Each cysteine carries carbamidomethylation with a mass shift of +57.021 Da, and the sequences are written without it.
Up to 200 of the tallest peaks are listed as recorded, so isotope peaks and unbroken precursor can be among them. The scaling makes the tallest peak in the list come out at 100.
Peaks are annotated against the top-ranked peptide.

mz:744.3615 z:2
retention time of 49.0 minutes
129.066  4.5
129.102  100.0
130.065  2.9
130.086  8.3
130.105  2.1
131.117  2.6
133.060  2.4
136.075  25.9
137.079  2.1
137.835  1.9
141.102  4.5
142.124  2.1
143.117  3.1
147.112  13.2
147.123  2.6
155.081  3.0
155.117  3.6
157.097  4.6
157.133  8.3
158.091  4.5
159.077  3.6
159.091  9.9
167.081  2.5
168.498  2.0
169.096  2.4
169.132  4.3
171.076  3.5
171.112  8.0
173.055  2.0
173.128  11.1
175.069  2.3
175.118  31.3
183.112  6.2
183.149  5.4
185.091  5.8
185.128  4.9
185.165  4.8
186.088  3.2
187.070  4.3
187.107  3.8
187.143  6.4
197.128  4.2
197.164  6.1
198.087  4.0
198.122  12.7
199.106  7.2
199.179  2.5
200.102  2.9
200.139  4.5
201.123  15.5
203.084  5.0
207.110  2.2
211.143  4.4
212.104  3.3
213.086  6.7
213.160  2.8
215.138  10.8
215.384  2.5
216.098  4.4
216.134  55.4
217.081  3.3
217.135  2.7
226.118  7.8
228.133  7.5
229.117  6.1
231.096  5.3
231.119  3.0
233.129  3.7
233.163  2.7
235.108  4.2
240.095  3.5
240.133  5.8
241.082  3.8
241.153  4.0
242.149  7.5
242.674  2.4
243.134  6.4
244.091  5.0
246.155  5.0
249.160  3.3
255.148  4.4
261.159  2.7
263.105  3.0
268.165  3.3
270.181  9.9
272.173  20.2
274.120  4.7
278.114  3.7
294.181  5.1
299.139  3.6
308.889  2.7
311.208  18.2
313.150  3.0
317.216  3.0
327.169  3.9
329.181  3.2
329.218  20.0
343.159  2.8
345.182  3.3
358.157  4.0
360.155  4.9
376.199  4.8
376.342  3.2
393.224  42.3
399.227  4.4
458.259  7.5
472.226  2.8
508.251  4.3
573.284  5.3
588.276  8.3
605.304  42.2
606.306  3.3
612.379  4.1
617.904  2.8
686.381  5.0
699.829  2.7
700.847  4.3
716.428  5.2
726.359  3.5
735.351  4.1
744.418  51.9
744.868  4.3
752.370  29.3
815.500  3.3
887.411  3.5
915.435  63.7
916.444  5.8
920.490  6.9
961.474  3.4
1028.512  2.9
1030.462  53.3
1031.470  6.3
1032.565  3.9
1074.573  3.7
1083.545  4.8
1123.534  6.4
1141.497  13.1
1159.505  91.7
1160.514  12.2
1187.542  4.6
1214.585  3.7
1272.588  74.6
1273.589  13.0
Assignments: 175.118: y(1), 246.155: y(2), 393.224: y(3), 508.251: y(4), 605.304: y(5), 752.370: y(6), 915.435: y(7), 1030.462: y(8), 1159.505: y(9), 1272.588: y(10), 700.847: y(11)^2, 216.134: b(2), 329.218: b(3), 458.259: b(4), 573.284: b(5), 158.091: y(1)-NH3, 376.199: y(3)-NH3, 588.276: y(5)-NH3, 1141.497: y(9)-H2O, 198.122: b(2)-H2O, 199.106: b(2)-NH3, 311.208: b(3)-H2O, 735.351: precursor-H2O^2, 185.091: PD-CO internal, 213.086: PD internal, 215.138: IE-CO internal, 235.108: DF-CO internal, 243.134: IE internal, 263.105: DF internal, 358.157: IED internal, 360.155: FPD internal, 136.075: Y immonium, 137.079: Y immonium isotope, 217.135: b(2) isotope, 606.306: y(5) isotope, 916.444: y(7) isotope, 1031.470: y(8) isotope, 1160.514: y(9) isotope, 1273.589: y(10) isotope
Best hit: SKIEDYFPDFAR
ID confidence: confident, 99%
Mods: none
Precursor error: -0.5 ppm
Intensity explained: 54%
Cleavages seen: 11 of 11
Precursor neutral mass: 1486.708 Da
Residues whose order the peaks leave open: none

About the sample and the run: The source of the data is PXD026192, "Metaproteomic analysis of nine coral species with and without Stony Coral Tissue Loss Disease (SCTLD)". Experimental condition: organism: Dichocoenia stokesii; material: coral nubbin (tissue with skeleton). The digest was prepared with trypsin. The instrument was Orbitrap Fusion Lumos.